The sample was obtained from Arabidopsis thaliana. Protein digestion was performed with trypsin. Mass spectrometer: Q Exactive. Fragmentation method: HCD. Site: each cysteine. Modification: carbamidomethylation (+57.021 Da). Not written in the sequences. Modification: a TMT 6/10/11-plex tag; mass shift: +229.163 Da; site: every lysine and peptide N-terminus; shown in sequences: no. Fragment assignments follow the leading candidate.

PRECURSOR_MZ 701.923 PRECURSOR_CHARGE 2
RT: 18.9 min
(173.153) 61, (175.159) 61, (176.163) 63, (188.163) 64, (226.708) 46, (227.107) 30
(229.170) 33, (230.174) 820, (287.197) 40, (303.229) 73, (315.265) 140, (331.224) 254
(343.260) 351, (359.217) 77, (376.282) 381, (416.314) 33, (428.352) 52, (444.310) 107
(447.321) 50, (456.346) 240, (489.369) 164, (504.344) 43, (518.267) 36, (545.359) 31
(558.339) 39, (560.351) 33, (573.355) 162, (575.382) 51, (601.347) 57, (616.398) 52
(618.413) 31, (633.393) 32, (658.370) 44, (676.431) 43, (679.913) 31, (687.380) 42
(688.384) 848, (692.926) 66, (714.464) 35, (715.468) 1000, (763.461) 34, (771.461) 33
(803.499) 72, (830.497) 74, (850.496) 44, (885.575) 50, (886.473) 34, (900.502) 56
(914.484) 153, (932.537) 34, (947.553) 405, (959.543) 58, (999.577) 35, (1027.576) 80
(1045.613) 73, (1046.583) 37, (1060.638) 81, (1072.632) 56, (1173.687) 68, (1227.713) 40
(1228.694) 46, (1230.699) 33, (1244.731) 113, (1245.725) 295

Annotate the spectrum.
y1 +K 376.282
y2 +I 489.369
y3 +E 618.413
y4 +P 715.468
y5 +D 830.497
y6 +E 959.543
y7 +I 1072.632
b1 +T 331.224
b2 +I 444.310
b3 +E 573.355
b4 +D 688.384
b6 +PE 914.484
b7 +I 1027.576
a1 303.229
a2 416.314
a3 545.359
a7 999.577
precursor-H2O^2 692.926
PE internal 227.107
cleaved tag 230.174

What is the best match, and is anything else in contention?
TIEDPEIK (high)

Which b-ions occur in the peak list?
b1, b2, b3, b4, b6 and b7.

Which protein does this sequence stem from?
ERBB-3 BINDING PROTEIN 1 (EBP1, Q96327), residues 342 to 349.

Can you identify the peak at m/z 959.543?
The ion y6 gives the peak at m/z 959.543; it corresponds to the last 6 residues (EDPEIK), charge 1+.